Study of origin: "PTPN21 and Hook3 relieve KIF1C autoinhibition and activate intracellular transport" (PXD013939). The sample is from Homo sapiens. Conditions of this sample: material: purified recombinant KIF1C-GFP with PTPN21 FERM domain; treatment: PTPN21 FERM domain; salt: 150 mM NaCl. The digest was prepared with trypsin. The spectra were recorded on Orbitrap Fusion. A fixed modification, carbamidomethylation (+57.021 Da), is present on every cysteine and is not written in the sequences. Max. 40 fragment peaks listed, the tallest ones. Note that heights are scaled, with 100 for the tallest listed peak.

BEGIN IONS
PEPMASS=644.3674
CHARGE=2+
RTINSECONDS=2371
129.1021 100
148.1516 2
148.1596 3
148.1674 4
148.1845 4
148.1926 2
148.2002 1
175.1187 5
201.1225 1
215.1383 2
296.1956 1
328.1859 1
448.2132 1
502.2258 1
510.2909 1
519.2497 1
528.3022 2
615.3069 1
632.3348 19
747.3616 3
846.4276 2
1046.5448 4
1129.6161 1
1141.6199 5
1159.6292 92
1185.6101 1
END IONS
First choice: KISLVDLAGSER [95%]
Modified residues: none | Calculated mass: 1286.7194 Da | Precursor mass error: +0.6 ppm | Intensity explained: 52% | Bond coverage: 8 of 11 | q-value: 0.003 | Cleavage: one end was not made by the enzyme
What each peak is: {"1159.6292": "y11", "632.3348": "y6", "1141.6199": "y11-H2O", "175.1187": "y1", "1046.5448": "y10", "747.3616": "y7", "846.4276": "y8", "201.1225": "int. IS", "519.2497": "y5", "328.1859": "int. LVD", "502.2258": "y5-NH3", "615.3069": "y6-NH3", "448.2132": "y4"}